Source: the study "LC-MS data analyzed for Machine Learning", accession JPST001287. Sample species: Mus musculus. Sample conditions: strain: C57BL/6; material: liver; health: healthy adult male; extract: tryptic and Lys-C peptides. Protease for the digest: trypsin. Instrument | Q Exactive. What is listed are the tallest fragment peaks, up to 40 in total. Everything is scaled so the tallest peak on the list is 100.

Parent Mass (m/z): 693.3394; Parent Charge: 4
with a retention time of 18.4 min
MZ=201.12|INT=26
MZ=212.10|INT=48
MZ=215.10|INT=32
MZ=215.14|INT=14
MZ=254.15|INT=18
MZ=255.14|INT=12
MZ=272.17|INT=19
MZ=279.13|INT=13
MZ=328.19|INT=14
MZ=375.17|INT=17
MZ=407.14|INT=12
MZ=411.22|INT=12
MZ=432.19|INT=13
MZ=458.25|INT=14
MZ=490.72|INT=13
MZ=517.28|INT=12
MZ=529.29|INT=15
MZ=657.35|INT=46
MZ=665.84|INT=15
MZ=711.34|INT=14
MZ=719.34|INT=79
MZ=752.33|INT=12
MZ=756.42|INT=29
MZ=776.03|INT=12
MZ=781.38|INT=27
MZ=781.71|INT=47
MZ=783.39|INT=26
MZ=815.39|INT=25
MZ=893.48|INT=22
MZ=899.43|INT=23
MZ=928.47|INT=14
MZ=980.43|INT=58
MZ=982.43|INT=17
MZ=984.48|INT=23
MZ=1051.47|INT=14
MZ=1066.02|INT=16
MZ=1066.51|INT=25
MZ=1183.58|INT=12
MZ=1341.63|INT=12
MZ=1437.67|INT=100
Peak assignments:
m/z 458.25: y3
m/z 529.29: y4
m/z 657.35: y5
m/z 756.42: y6
m/z 893.48: y7
m/z 1437.67: y12
m/z 719.34: y12^2
m/z 783.39: y13^2
m/z 899.43: y15^2
m/z 984.48: y17^2
m/z 1066.02: y18^2
m/z 781.38: y20^3
m/z 215.10: b2
m/z 328.19: b3
m/z 255.14: y2-NH3
m/z 411.22: b4-H2O
m/z 212.10: int. PN
m/z 215.14: int. LT
m/z 375.17: int. PNY
m/z 432.19: int. PNYG
m/z 781.71: y20^3 isotope
Match: VDLTPNYGLTMKPGTC[Carbamidomethyl]EHVQAWPR, 0.99
Modifications: carbamidomethylation on C16
Molecular formula: C122H188N34O36S2
Calculated monoisotopic mass: 2769.3367 Da
Error: -3.0 ppm
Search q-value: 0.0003
Protein match: Cytochrome P450 1A2 (Cyp1a2, P00186)
Residues: 487-510
Taxon: Mus musculus
Observed mass: 2769.328 Da